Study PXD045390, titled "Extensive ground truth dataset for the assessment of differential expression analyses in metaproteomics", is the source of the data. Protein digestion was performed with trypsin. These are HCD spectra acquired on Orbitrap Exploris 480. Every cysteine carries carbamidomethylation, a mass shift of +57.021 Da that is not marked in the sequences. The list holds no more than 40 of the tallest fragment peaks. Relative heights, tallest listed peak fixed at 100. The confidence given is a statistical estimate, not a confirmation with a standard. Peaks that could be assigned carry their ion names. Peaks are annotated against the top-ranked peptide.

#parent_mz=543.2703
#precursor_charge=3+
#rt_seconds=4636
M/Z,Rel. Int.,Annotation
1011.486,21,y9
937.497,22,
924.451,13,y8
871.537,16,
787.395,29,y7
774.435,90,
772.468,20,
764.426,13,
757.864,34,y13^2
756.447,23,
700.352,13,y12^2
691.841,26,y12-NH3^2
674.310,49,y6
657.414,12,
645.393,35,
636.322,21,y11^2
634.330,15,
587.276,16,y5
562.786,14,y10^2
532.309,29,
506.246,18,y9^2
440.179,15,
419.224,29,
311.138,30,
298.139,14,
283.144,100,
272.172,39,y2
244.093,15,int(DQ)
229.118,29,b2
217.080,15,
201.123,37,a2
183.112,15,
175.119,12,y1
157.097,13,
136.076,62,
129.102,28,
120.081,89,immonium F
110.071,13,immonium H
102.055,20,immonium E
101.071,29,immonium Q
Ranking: {"LDQFLSHLSGEEPR": 0.90}
PTMs: none | Theoretical neutral mass: 1626.8002 Da | Error: -6.8 ppm | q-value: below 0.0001 | Precursor neutral mass: 1626.789 Da | Stretches of unproven order: G10-E12